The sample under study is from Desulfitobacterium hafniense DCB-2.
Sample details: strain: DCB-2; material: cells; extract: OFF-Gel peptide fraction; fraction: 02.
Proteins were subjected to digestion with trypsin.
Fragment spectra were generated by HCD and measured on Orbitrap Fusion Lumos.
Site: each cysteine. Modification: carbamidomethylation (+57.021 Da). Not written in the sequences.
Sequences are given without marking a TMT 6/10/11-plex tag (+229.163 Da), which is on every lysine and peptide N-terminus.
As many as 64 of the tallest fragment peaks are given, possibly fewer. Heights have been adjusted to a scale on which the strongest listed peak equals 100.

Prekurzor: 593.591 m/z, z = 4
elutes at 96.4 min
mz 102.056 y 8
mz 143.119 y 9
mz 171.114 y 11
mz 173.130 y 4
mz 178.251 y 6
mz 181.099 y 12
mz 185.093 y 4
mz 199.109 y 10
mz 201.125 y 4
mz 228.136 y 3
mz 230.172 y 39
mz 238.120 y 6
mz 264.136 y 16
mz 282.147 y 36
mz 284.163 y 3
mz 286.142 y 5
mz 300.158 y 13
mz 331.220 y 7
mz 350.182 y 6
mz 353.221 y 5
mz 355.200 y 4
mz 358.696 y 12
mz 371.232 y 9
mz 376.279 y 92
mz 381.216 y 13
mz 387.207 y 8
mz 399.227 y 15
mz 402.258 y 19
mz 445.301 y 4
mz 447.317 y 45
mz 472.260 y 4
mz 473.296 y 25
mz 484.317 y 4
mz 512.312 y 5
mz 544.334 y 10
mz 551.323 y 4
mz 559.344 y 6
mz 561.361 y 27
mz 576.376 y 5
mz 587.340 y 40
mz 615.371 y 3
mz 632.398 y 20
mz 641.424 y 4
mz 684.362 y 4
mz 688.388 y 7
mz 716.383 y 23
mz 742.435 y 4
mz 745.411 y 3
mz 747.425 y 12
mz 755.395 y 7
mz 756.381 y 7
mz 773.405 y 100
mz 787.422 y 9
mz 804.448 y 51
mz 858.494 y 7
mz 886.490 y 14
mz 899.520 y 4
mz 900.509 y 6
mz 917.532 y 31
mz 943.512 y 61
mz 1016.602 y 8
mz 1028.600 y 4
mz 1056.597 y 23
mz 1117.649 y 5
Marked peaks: 773.405 b6, 376.279 y1, 943.512 b8, 804.448 y6, 447.317 y2, 587.340 b4, 230.172 cleaved tag, 282.147 int EGI-H2O, 917.532 y7, 561.361 y3, 473.296 b3, 1056.597 b9, 716.383 b5, 632.398 y4, 402.258 b2, 399.227 int PTTV, 886.490 b7, 300.158 int EGI, 747.425 y5, 181.099 int PT-H2O, 171.114 int GI, 544.334 y3-NH3, 199.109 int PT, 371.232 int TVIG, 143.119 int GI-CO, 787.422 y6-NH3, 102.056 immonium E, 1016.602 y8, 688.388 a5, 755.395 b6-H2O, 756.381 b6-NH3, 858.494 a7, 331.220 b1, 559.344 a4, 900.509 y7-NH3, 1117.649 y9, 512.312 int PTTVI, 286.142 int IGD, 1028.600 a9, 201.125 int TV, 899.520 y7-H2O, 173.130 int TV-CO, 445.301 a3, 615.371 y4-NH3, 228.136 int GIG, 745.411 a6
Shortlist:
1) TAANEGIGLPTTVIGDANAK (prob. 99%)
Mods: only the fixed ones
Share of listed intensity explained: 89%
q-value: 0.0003
Source protein: Basic membrane lipoprotein (Dhaf_2259, B8FSS9)
Species: Desulfitobacterium hafniense
Neutral mass: 2370.335 Da
Specificity: one end was not made by the enzyme
Order not fixed by the main ion series: P10-T11